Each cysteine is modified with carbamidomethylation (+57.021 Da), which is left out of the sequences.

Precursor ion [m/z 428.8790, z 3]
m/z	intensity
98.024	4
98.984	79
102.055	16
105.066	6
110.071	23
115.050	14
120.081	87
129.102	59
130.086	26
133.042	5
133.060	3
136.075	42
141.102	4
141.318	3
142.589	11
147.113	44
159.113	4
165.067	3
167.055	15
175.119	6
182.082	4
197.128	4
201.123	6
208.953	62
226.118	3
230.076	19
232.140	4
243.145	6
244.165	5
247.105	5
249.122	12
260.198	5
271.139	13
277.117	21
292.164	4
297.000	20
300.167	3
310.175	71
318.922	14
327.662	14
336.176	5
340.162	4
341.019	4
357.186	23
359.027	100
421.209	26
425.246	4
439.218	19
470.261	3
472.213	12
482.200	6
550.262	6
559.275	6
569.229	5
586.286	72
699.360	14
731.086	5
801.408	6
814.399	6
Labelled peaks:
147.113,y1
310.175,y2
439.218,y3
586.286,y4
699.360,y5
814.399,y6
357.186,b2
129.102,y1-H2O
130.086,y1-NH3
292.164,y2-H2O
421.209,y3-H2O
340.162,b2-NH3
569.229,b4-NH3
230.076,internal ND
249.122,internal FE-CO
277.117,internal FE
472.213,internal K[+114.0429]ND
102.055,immonium E
120.081,immonium F
136.075,immonium Y
Ranking: {"NK[+114.0429]NDLFEYK": 0.99}
Modified residues: a diglycine remnant of ubiquitin on K2
Elemental formula: C57H85N15O19
Theoretical neutral mass: 1283.6146 Da
Mass error: +0.4 ppm
Source protein: Leucine-zipper-like transcriptional regulator 1 (Lztr1, Q9CQ33)
Protein positions: 145-153
Residues whose order the peaks leave open: N1-K2

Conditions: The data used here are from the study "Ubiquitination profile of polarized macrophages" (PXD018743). This sample is of Mus musculus origin. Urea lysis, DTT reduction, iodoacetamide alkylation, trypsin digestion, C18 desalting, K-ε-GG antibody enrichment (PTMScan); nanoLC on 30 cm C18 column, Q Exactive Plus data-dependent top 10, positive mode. Recorded for this sample: material: macrophages; treatment: vehicle (PBS); extract: K-ε-GG ubiquitin remnant peptide enrichment. Proteins were subjected to digestion with trypsin. The experiment used HCD for fragmentation.